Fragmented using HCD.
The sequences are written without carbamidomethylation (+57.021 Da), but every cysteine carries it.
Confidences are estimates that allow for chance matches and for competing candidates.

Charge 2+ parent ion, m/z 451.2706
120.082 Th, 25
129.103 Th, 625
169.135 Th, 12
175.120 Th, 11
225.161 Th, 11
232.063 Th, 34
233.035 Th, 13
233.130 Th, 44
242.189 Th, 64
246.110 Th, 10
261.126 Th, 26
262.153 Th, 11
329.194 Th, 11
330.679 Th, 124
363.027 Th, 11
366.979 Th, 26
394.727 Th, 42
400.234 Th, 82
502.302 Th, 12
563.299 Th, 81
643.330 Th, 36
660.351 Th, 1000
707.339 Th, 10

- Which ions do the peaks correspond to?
  175.120 (y1); 329.194 (y3); 400.234 (y4); 563.299 (y5); 660.351 (y6); 330.679 (y6^2+); 394.727 (y7^2+); 242.189 (b2); 502.302 (b4); 643.330 (y6-17); 225.161 (b2-17); 233.130 (PY-28 internal); 261.126 (PY internal)

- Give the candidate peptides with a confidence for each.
  IKPYAGPR
Confidence: 99%

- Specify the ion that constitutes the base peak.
  m/z 660.351 corresponds to y6, i.e. the last 6 residues (PYAGPR), charge 1+.

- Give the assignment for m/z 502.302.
  mz=502.302; ion=b4; description=the first 4 residues (IKPY), charge 1+

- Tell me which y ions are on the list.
  y1, y3, y4, y5, y6 and y7.

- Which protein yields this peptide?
  Transcription initiation factor TFIID subunit 9B (TAF9B, Q9HBM6), residues 107 to 114.